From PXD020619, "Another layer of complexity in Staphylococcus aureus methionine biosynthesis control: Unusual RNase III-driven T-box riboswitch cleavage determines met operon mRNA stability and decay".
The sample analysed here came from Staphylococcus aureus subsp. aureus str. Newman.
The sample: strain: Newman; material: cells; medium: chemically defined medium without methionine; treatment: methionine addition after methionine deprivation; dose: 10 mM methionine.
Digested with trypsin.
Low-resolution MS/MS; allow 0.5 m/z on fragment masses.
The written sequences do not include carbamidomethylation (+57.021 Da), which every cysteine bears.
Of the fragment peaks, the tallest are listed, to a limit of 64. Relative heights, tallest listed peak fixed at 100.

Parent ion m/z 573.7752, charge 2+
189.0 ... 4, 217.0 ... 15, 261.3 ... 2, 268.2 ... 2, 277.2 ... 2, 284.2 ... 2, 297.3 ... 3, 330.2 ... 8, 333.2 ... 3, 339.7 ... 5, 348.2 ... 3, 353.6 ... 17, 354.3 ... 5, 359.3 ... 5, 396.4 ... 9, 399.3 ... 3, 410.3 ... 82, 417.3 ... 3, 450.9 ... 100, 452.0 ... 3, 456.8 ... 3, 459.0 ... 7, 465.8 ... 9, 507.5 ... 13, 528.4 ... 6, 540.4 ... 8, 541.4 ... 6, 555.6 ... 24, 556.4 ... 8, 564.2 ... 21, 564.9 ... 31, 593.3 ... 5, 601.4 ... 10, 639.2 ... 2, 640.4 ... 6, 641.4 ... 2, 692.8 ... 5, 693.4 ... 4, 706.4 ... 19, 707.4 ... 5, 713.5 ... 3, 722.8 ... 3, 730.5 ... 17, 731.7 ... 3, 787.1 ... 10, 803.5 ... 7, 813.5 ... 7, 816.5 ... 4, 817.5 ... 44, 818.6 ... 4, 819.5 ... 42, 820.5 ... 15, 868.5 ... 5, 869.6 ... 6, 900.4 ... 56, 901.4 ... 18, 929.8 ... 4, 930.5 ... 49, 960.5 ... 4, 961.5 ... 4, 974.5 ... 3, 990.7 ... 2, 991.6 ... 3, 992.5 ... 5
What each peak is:
ion	m/z
y2+ +IK[+8.0142]	268.2
y5+ +SDM	601.4
y6+ +E	730.5
y7+ +S	817.5
y8+ +L	930.5
y8++	465.8
b2+ +SE	217.0
b3+ +L	330.2
b4+ +S	417.3
b9+	992.5
y6-NH3+	713.5
b9-H2O+	974.5
prec-H2O++	564.9
y7+ 13C	818.6
Candidate peptides: {"SELSESDMIK[+8.0142]": 0.99}
Modifications: a heavy SILAC label on K10
Chemical formula: C40[13C]6H79N9[15N]2O20S
Calculated mass: 1145.5366 Da
Precursor mass error: -0.6 ppm
Matched intensity: 26%
Protein match: Redox-sensing transcriptional repressor Rex (rex, A6QIP3)
Location: 77-86
Measured neutral mass: 1145.536 Da